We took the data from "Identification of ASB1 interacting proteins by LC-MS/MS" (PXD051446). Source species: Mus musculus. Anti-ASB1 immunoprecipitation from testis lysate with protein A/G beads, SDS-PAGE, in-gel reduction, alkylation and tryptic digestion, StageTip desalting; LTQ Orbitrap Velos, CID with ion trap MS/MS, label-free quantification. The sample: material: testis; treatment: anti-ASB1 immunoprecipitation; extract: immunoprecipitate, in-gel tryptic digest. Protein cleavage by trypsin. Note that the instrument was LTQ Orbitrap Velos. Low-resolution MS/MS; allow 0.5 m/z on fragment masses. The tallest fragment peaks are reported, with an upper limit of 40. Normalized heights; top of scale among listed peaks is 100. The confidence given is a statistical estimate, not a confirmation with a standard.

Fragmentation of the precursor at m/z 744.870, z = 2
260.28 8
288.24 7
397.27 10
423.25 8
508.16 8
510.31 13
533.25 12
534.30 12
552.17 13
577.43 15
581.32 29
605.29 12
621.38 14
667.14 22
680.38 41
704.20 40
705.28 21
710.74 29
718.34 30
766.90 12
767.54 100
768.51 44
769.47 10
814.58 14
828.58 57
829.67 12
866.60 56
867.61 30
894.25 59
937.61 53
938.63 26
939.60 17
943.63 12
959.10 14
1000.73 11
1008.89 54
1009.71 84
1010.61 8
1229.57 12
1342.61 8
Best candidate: YGDSEAVGEALHLK (0.99)
Molecular formula: C65H101N17O23; Theoretical neutral mass: 1487.7256 Da; Explained intensity: 52%; Cleavages seen: 11 of 13; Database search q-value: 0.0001; Protein: SURP and G-patch domain-containing protein 2 (Sugp2, Q8CH09); Protein positions: 22-35; Precursor neutral mass: 1487.725 Da; Order taken from the database: Y1-D3
Annotation:
260.28 8 y2
288.24 7 n/a
397.27 10 y3
423.25 8 b4
508.16 8 n/a
510.31 13 y4
533.25 12 n/a
534.30 12 b5-H2O
552.17 13 b5
577.43 15 y11 2+
581.32 29 y5
605.29 12 b6-H2O
621.38 14 n/a
667.14 22 n/a
680.38 41 n/a
704.20 40 b7-H2O
705.28 21 b7-H2O M+1
710.74 29 y6
718.34 30 n/a
766.90 12 n/a
767.54 100 y7
768.51 44 y7 M+1
769.47 10 n/a
814.58 14 n/a
828.58 57 n/a
829.67 12 n/a
866.60 56 y8
867.61 30 y8 M+1
894.25 59 n/a
937.61 53 y9
938.63 26 y9 M+1
939.60 17 n/a
943.63 12 n/a
959.10 14 n/a
1000.73 11 n/a
1008.89 54 n/a
1009.71 84 n/a
1010.61 8 n/a
1229.57 12 b12
1342.61 8 b13